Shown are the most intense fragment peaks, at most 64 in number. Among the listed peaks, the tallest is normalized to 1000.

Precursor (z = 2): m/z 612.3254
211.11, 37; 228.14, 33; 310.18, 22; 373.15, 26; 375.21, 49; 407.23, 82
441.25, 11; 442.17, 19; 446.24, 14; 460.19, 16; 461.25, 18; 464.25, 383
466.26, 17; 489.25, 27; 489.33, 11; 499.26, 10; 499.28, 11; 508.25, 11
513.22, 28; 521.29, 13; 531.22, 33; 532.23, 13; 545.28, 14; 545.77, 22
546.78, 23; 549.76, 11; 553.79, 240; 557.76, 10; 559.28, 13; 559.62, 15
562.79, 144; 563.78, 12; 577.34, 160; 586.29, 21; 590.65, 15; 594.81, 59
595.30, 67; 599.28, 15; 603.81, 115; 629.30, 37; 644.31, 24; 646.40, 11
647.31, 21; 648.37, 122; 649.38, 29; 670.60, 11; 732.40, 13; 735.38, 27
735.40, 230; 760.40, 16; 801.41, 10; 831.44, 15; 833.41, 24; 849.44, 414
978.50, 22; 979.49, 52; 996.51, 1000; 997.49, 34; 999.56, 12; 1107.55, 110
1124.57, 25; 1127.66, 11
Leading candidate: QVGVTQFGPYK
Posterior probability: 20%
Runners-up: VQGVTQFGPYK 10%
Fragment matches for the leading candidate:
211.11: b2-NH3
228.14: b2
310.18: y2
407.23: y3
446.24: y4-H2O
461.25: y8-H2O++
464.25: y4
603.81: precursor-NH3++
732.40: a7
760.40: b7
978.50: y9-H2O
979.49: y9-NH3
996.51: y9

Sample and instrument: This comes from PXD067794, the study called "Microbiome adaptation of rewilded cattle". The sample material stems from Bos taurus. Sample details: material: feces; setting: rewilded free-ranging herd, forest and coastal foraging; extract: microbial cell protein, in-gel tryptic digest. The digesting enzyme was trypsin. Measured on timsTOF Pro.